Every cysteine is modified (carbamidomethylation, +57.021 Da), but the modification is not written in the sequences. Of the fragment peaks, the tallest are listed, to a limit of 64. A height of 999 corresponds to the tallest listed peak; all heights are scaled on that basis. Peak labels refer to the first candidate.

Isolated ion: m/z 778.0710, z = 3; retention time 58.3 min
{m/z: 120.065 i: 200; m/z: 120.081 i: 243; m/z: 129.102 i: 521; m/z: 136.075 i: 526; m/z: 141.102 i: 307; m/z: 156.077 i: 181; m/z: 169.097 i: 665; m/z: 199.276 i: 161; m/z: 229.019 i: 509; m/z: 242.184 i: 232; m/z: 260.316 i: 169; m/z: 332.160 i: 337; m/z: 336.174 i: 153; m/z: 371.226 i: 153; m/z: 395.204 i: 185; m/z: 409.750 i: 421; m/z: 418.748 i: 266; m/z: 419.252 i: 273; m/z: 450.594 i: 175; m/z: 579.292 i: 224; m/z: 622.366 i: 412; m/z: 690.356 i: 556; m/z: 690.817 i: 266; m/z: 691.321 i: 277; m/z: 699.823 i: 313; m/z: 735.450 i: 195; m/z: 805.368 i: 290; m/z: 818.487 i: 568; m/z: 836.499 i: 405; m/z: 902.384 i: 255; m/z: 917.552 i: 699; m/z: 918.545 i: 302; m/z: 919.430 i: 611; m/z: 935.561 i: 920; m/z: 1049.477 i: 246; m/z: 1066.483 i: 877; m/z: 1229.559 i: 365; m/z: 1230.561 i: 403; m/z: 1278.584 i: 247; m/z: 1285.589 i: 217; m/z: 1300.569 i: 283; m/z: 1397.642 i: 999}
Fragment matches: y1 (120.065), F immonium (120.081), Y immonium (136.075), int PA-CO (141.102), int PA (169.097), int PAY (332.160), int SAVI (371.226), int VHSA (395.204), b8-H2O^2 (409.750), b8^2 (418.748), b8^2 isotope (419.252), b6 (622.366), y6 (690.356), y12-NH3^2 (690.817), y12-NH3^2 isotope (691.321), b7 (735.450), y7 (805.368), b8-H2O (818.487), b8 (836.499), y8-NH3 (902.384), b9-H2O (917.552), b9-NH3 (918.545), y8 (919.430), b9 (935.561), y9-NH3 (1049.477), y9 (1066.483), y10 (1229.559), y10 isotope (1230.561), y11 (1300.569), y12 (1397.642)
Putative peptide: KVHSAVITVPAYFNDSQRQAT (99%)
Chemical formula: C103H162N30O32; Bonds covered: 11 of 20; Protein: Heat shock-related 70 kDa protein 2 (HSPA2, P54652); Organism: Homo sapiens; Measured neutral mass: 2331.191 Da

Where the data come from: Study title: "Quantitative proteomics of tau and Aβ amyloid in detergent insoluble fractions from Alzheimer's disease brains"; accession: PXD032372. The sample was sourced from Homo sapiens. 1% sarkosyl extraction of frontal cortex, 100,000g pellet, trypsin or Lys-N digestion, stable isotope labelled standards, label-free LC-MS/MS on Orbitrap. Conditions of this sample: material: frontal cortex; clinical group: Alzheimer's disease. The proteins had been digested by Lys-N. The measurements used Orbitrap Eclipse as the mass spectrometer and HCD for fragmentation.